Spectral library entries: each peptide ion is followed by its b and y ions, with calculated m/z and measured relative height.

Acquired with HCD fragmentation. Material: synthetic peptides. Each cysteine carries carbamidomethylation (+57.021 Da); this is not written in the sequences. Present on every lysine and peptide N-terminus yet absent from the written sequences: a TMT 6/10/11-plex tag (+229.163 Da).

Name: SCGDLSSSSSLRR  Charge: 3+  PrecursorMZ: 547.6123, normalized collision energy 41
	[175.1190]=32 [y1]
	[222.6557]=1 [y3^2]
	[266.1717]=2 [y4^2]
	[309.6877]=3 [y5^2]
	[317.2022]=5 [b1]
	[331.2201]=1 [y2]
	[353.2037]=4 [y6^2]
	[396.7198]=4 [y7^2]
	[440.2358]=6 [y8^2]
	[477.2329]=8 [b2]
	[496.7778]=28 [y9^2]
	[534.2543]=13 [b3]
	[554.2913]=1 [y10^2]
	[582.8020]=2 [y11^2]
	[649.2813]=100 [b4]
	[662.8173]=4 [y12^2]
	[733.8589]=7 [b12^2]
	[762.3654]=14 [b5]
	[792.4323]=4 [y7]
	[849.3974]=5 [b6]
	[879.4643]=3 [y8]
	[936.4294]=2 [b7]
	[992.5483]=1 [y9]
	[1310.6096]=1 [b11]

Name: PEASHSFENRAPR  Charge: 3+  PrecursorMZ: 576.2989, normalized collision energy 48
	[172.1080]=5 [y3^2]
	[175.1190]=86 [y1]
	[272.1717]=41 [y2]
	[307.1801]=22 [y5^2]
	[343.2088]=35 [y3]
	[376.2004]=14 [b5^2]
	[419.7165]=12 [b6^2]
	[456.2656]=64 [b2]
	[499.3099]=20 [y4]
	[527.3027]=63 [b3]
	[557.2811]=5 [y9^2]
	[613.3528]=11 [y5]
	[614.3347]=100 [b4]
	[751.3936]=5 [b5]
	[838.4257]=5 [b6]
	[976.4959]=7 [y8]

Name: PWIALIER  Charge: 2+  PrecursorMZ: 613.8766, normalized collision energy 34
	[175.1190]=100 [y1]
	[304.1616]=6 [y2]
	[417.2456]=4 [y3]
	[513.3023]=23 [b2]
	[530.3297]=7 [y4]
	[601.3668]=20 [y5]
	[626.3864]=30 [b3]
	[697.4235]=61 [b4]
	[714.4509]=17 [y6]
	[810.5075]=74 [b5]
	[900.5302]=17 [y7]
	[923.5916]=31 [b6]
	[1052.6342]=39 [b7]

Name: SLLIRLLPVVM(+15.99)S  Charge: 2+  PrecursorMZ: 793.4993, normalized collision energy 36
	[253.0853]=16 [y2]
	[317.2022]=16 [b1]
	[352.1537]=10 [y3]
	[430.2863]=13 [b2]
	[463.3234]=8 [b6^2]
	[519.8655]=26 [b7^2]
	[543.3704]=17 [b3]
	[548.2748]=13 [y5]
	[568.3918]=26 [b8^2]
	[617.9261]=82 [b9^2]
	[656.4544]=8 [b4]
	[667.4603]=100 [b10^2]
	[740.9780]=19 [b11^2]
	[812.5555]=6 [b5]
	[925.6396]=4 [b6]
	[1038.7236]=21 [b7]
	[1156.7123]=2 [y10]
	[1234.8448]=15 [b9]
	[1269.7963]=2 [y11]
	[1333.9132]=8 [b10]

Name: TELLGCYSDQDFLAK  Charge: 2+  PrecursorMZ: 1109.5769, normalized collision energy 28
	[331.2179]=14 [b1]
	[376.2757]=61 [y1]
	[447.3128]=50 [y2]
	[460.2605]=45 [b2]
	[560.3969]=23 [y3]
	[573.3445]=57 [b3]
	[686.4286]=100 [b4]
	[707.4653]=75 [y4]
	[743.4501]=22 [b5]
	[903.4807]=20 [b6]
	[950.5508]=59 [y6]
	[1066.5441]=23 [b7]
	[1152.6099]=20 [y8]
	[1153.5760]=19 [b8]
	[1268.6030]=54 [b9]
	[1315.6731]=13 [y9]
	[1475.7039]=11 [y10]
	[1511.6886]=50 [b11]
	[1532.7252]=54 [y11]
	[1645.8093]=14 [y12]
	[1771.8411]=18 [b13]

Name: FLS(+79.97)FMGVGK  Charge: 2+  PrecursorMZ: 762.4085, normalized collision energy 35
	[376.2757]=31 [y1]
	[377.2386]=100 [b1]
	[433.2972]=76 [y2]
	[490.3227]=53 [b2]
	[532.3656]=16 [y3]
	[589.3871]=78 [y4]
	[720.4276]=49 [y5]
	[867.4960]=60 [y6]
	[935.4299]=7 [b5]
	[1034.4944]=7 [y7]

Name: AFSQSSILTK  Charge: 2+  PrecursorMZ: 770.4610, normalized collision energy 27
	[301.2073]=100 [b1]
	[376.2757]=84 [y1]
	[448.2757]=73 [b2]
	[477.3234]=82 [y2]
	[535.3077]=39 [b3]
	[590.4075]=78 [y3]
	[663.3663]=46 [b4]
	[703.4915]=25 [y4]
	[750.3984]=37 [b5]
	[790.5236]=44 [y5]
	[837.4304]=33 [b6]
	[877.5556]=58 [y6]
	[950.5145]=46 [b7]
	[1005.6142]=23 [y7]
	[1063.5985]=43 [b8]
	[1092.6462]=41 [y8]
	[1164.6462]=19 [b9]
	[1239.7146]=42 [y9]